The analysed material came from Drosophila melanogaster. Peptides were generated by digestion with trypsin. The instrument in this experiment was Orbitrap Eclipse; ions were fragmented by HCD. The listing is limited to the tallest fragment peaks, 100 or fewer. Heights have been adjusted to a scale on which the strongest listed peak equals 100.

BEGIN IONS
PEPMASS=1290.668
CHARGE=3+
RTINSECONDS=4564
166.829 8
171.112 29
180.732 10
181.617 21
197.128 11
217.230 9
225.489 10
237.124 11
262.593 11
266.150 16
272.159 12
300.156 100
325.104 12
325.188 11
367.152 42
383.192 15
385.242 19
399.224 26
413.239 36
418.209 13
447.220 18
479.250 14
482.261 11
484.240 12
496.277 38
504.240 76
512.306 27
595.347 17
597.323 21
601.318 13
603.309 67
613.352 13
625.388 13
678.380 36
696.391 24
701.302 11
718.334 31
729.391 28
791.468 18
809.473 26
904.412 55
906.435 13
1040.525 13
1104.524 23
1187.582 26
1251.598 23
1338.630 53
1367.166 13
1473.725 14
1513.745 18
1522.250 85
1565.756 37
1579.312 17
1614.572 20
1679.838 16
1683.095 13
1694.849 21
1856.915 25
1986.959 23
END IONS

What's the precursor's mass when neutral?
That works out to 3868.982 Da: (m/z − 1.00728) × 3.

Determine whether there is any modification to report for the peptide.
The answer is no.

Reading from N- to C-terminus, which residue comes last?
K, lysine.

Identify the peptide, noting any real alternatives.
* LGEIVTTIPTIGFNVETVEYKNISFTVWDVGGQDK (99%)

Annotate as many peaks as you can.
171.112 b2
272.159 a3
300.156 b3
385.242 a4
399.224 int. GEIV
413.239 b4
418.209 int. GFNV
447.220 y4
504.240 y5
512.306 b5
595.347 b6-H2O
603.309 y6
613.352 b6
696.391 b7-H2O
701.302 y7-NH3
718.334 y7
809.473 b8-H2O
904.412 y8
1104.524 y10
1251.598 y11
1338.630 y12
1473.725 y26++
1513.745 y27-NH3++
1522.250 y27++
1565.756 y14
1679.838 y30++
1856.915 y16

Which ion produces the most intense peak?
The ion at m/z 300.156 is b3, corresponding to the first 3 residues (LGE), charge 1+.

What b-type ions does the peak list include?
b2, b3, b4, b5 and b6.

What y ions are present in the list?
y4, y5, y6, y7, y8, y10, y11, y12, y14, y16, y26, y27 and y30.